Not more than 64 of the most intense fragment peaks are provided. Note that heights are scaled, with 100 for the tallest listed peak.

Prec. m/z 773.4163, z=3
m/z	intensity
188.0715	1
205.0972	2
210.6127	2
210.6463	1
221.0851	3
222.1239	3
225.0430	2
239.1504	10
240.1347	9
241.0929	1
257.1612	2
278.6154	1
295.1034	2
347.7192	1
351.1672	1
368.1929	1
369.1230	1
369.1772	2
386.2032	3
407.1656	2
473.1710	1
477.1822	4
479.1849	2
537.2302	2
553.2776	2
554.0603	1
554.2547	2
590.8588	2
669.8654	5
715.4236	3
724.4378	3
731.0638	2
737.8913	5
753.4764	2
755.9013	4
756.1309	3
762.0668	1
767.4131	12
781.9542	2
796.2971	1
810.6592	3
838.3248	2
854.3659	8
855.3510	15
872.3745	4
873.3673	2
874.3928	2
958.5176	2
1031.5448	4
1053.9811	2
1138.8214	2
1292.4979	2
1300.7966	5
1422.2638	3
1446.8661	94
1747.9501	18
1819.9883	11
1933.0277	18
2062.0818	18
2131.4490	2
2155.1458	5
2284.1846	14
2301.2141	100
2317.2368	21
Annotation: 1446.8661 -> y(13), 2062.0818 -> y(19), 1933.0277 -> y(18), 1747.9501 -> y(16), 855.3510 -> b(8)-17, 767.4131 -> precursor-18^3, 239.1504 -> b(2)-18, 240.1347 -> b(2)-17, 854.3659 -> b(8)-18, 2155.1458 -> b(20)-17, 1031.5448 -> y(19)^2, 872.3745 -> b(8), 386.2032 -> b(3), 715.4236 -> y(13)-17^2, 369.1772 -> b(3)-17, 554.2547 -> b(5)-17, 753.4764 -> y(6), 958.5176 -> y(18)-17^2, 257.1612 -> b(2), 553.2776 -> b(5)-18, 368.1929 -> b(3)-18
Proposed sequence: QKENAGEDPGLARQAPKPRKQ
Match confidence: 90%
Modifications: none; Mass error: +0.9 ppm; Bond coverage: 5 of 20; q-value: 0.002; Source protein: Dermcidin (DCD, P81605); Organism: Homo sapiens; Precursor neutral mass: 2317.227 Da; Residues the ladder does not order: Q1-K2, N4-A5, G6-D8, P9-A15, P16-Q21

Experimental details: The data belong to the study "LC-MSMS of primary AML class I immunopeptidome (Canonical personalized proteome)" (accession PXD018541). Biological source: Homo sapiens. The sample: material: leukemic blasts; clinical group: acute myeloid leukemia; extract: MHC class I peptides. No protease step here; the peptides were measured undigested. The instrument used was Q Exactive HF.